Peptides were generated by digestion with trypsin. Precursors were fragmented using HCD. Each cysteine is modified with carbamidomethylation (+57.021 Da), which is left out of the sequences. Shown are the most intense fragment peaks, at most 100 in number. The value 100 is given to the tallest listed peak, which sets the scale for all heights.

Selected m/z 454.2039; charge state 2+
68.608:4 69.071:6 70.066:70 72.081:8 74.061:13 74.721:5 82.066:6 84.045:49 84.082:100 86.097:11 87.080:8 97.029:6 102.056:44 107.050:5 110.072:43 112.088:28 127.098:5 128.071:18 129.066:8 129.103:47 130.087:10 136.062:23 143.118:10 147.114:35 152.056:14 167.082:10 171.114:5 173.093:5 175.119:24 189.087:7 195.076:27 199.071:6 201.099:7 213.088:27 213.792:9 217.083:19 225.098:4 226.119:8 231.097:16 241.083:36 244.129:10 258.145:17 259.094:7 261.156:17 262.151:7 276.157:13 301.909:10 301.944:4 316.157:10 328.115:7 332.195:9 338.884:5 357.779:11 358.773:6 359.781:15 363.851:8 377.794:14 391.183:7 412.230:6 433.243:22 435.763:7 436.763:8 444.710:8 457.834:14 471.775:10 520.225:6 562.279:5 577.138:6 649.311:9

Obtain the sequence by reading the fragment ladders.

The precursor ion at m/z 454.2039 carries charge 2+, so its neutral mass is 906.393 Da.

y series, read from the C-terminus, starting from water plus a proton (19.018):
y1 147.114: +128.096 = K
y2 261.156: +114.042 = N
y3 332.195: +71.039 = A
y4 433.243: +101.048 = T
y5 562.279: +129.036 = E
y6 649.311: +87.032 = S
Last y ion to whole peptide (MH+): 258.09 = possibly E + E

Combined: <258.09>SETANK. These steps give only the mass of each gap.

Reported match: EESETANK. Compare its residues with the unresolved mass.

258.09: EE, 258.085 by calculation
Its calculated mass is 906.393 Da, and the precursor gives 906.393.

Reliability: 99%
Fragment assignments: 147.114: y1; 261.156: y2; 332.195: y3; 433.243: y4; 562.279: y5; 649.311: y6; 259.094: b2; 129.103: y1-H2O; 130.087: y1-NH3; 244.129: y2-NH3; 316.157: y6-H2O 2+; 241.083: b2-H2O; 328.115: b3-H2O; 102.056: a1; 231.097: a2; 74.061: imm(T); 84.045: imm(E-H2O); 84.082: imm(K-NH3)